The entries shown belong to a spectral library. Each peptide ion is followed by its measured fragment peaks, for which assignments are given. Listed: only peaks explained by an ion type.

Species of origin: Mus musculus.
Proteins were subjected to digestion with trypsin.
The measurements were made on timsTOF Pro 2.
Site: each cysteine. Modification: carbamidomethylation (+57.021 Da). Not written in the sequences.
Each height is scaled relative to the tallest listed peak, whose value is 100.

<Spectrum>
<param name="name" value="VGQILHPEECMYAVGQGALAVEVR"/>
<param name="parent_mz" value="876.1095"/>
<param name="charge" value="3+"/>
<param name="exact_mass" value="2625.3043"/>
<mass_to_charge>999.558 814.478 686.418 942.543 648.382 1098.626 573.334 1294.593 982.525 1169.667 251.149 764.853 1528.687 1163.549 274.187 729.330 576.823 757.452 511.318 403.232 502.302</mass_to_charge>
<relInt>100 55 32 26 22 20 17 16 16 15 13 10 10 10 8 7 6 6 6 5 5</relInt>
<ion>"y10" "y8" "y6" "y9" "b6" "y11" "y5" "b11" "y10-17" "y12" "internal LH" "b13(2+)" "b13" "b10" "y2" "b12(2+)" "y12-17(2+)" "y7" "b5" "y3" "y4"</ion>
</Spectrum>
Assignment confidence: confident